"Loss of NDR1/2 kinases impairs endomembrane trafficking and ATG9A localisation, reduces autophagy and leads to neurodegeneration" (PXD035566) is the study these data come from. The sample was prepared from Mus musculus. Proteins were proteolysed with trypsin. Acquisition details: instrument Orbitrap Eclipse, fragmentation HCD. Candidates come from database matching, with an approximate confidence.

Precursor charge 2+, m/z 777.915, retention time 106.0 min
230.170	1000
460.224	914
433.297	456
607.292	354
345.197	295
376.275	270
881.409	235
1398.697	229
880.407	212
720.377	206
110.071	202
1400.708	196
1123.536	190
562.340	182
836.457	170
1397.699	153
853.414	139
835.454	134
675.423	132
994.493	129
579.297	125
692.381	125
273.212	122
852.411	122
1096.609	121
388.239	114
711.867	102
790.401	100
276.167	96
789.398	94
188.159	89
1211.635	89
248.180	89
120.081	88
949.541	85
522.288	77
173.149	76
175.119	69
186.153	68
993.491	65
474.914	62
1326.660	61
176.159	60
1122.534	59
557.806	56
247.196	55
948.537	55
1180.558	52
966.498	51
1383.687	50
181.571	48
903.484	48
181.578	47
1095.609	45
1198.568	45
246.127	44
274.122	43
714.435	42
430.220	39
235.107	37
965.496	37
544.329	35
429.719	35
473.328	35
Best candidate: [+229.1629]-DDFLC[+57.0215]LEGK[+229.1629]
Probability correct: 99%
Formula: C63[13C]8H113N13[15N]2O21S; Protein match: Plasma membrane calcium-transporting ATPase 4 (Atp2b4, Q6Q477); Protein positions: 718-726; Taxon: Mus musculus; Precursor neutral mass: 1553.815 Da; Residues the ladder does not order: none
What each peak is:
* 376.275 = y1+
* 433.297 = y2+
* 562.340 = y3+
* 675.423 = y4+
* 835.454 = y5+
* 948.537 = y6+
* 1095.609 = y7+
* 345.197 = b1+
* 460.224 = b2+
* 607.292 = b3+
* 720.377 = b4+
* 880.407 = b5+
* 993.491 = b6+
* 1122.534 = b7+
* 544.329 = y3-H2O+
* 579.297 = a3+
* 692.381 = a4+
* 852.411 = a5+
* 965.496 = a6+
* 246.127 = LC[+57.0215]-CO internal
* 274.122 = LC[+57.0215] internal
* 120.081 = imm. F
* 230.170 = cleaved tag
* 881.409 = b5+ isotope